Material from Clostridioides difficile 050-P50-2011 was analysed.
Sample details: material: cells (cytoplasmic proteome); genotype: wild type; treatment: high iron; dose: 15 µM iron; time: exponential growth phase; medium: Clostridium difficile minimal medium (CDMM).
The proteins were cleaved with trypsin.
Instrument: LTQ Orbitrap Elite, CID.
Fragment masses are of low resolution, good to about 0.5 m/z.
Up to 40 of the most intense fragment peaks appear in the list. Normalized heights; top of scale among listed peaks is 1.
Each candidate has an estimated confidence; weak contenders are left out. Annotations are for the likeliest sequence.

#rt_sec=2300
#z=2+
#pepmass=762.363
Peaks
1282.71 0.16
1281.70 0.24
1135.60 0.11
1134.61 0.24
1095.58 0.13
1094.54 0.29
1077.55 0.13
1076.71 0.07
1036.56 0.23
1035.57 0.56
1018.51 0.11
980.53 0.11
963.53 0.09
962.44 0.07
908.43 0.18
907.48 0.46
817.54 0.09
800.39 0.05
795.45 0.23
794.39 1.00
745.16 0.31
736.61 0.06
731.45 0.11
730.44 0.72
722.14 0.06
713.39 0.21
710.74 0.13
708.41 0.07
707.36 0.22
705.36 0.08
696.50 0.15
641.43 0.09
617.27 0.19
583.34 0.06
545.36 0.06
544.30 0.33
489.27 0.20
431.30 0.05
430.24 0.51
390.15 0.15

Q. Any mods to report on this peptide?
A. Yes, report oxidation on M3.

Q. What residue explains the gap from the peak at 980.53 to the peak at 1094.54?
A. Gap 114.01: asparagine (N), residue mass 114.04.

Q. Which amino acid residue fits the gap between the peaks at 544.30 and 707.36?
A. A gap of 163.06 fits tyrosine (Y), residue mass 163.06.

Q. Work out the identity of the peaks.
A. 430.24 -> y4; 544.30 -> y5 +N; 707.36 -> y6 +Y; 794.39 -> y7 +S; 907.48 -> y8 +I; 1035.57 -> y9 +Q; 1134.61 -> y10 +V; 1281.70 -> y11 +M(ox); 641.43 -> y11++; 705.36 -> y12++ +Q; 390.15 -> b3 +NQM(ox); 489.27 -> b4 +V; 617.27 -> b5 +Q; 730.44 -> b6 +I; 817.54 -> b7 +S; 980.53 -> b8 +Y; 1094.54 -> b9 +N; 1018.51 -> y9-NH3; 696.50 -> y12-H2O++; 713.39 -> b6-NH3; 800.39 -> b7-NH3; 962.44 -> b8-H2O; 963.53 -> b8-NH3; 1076.71 -> b9-H2O; 1077.55 -> b9-NH3; 431.30 -> y4 13C; 545.36 -> y5 13C; 708.41 -> y6 13C; 731.45 -> b6 13C; 795.45 -> y7 13C; 908.43 -> y8 13C; 1036.56 -> y9 13C; 1095.58 -> b9 13C; 1135.60 -> y10 13C; 1282.71 -> y11 13C

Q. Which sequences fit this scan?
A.
- NQM(ox)VQISYNPDAK	secure